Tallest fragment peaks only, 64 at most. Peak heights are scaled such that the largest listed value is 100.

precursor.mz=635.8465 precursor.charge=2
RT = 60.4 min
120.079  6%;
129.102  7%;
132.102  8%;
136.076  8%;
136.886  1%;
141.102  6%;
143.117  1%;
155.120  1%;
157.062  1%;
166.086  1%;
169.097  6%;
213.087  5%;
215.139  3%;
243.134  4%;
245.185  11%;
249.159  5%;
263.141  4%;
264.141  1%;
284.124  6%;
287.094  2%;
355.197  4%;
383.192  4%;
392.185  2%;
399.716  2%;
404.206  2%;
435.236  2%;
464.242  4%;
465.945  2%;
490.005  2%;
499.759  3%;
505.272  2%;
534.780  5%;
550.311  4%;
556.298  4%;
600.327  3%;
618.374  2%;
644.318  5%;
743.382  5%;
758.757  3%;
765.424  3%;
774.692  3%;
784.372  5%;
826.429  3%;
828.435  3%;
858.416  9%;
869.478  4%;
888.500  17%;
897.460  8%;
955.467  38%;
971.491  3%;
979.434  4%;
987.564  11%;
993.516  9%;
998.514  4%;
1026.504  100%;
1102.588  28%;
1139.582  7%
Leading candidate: APDVGRMGIEIL
Posterior probability: 99%
Modified residues: none
Chemical formula: C55H95N15O17S
Calculated monoisotopic mass: 1269.6751 Da
Matched intensity: 59%
Bonds covered: 8 of 11
Source protein: Flotillin-2 (FLOT2, Q14254)
Position in protein: 139-150
Organism: Homo sapiens
Observed mass: 1269.678 Da
Order taken from the database: G5-G8
Fragment matches:
120.079  6% (?);
129.102  7% (?);
132.102  8% (y1);
136.076  8% (?);
136.886  1% (?);
141.102  6% (a2);
143.117  1% (?);
155.120  1% (?);
157.062  1% (?);
166.086  1% (?);
169.097  6% (b2);
213.087  5% (internal PD);
215.139  3% (internal IE-28);
243.134  4% (internal IE);
245.185  11% (y2);
249.159  5% (?);
263.141  4% (?);
264.141  1% (?);
284.124  6% (b3);
287.094  2% (?);
355.197  4% (a4);
383.192  4% (b4);
392.185  2% (?);
399.716  2% (?);
404.206  2% (?);
435.236  2% (?);
464.242  4% (?);
465.945  2% (?);
490.005  2% (?);
499.759  3% (?);
505.272  2% (?);
534.780  5% (?);
550.311  4% (?);
556.298  4% (?);
600.327  3% (y11^2+);
618.374  2% (?);
644.318  5% (?);
743.382  5% (?);
758.757  3% (?);
765.424  3% (?);
774.692  3% (?);
784.372  5% (b8);
826.429  3% (?);
828.435  3% (?);
858.416  9% (?);
869.478  4% (?);
888.500  17% (y8);
897.460  8% (b9);
955.467  38% (?);
971.491  3% (?);
979.434  4% (?);
987.564  11% (y9);
993.516  9% (?);
998.514  4% (a10);
1026.504  100% (b10);
1102.588  28% (y10);
1139.582  7% (b11)

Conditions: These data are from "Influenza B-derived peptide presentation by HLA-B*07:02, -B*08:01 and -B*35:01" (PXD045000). The sample comes from Homo sapiens. Protease: none. Which instrument? Q Exactive.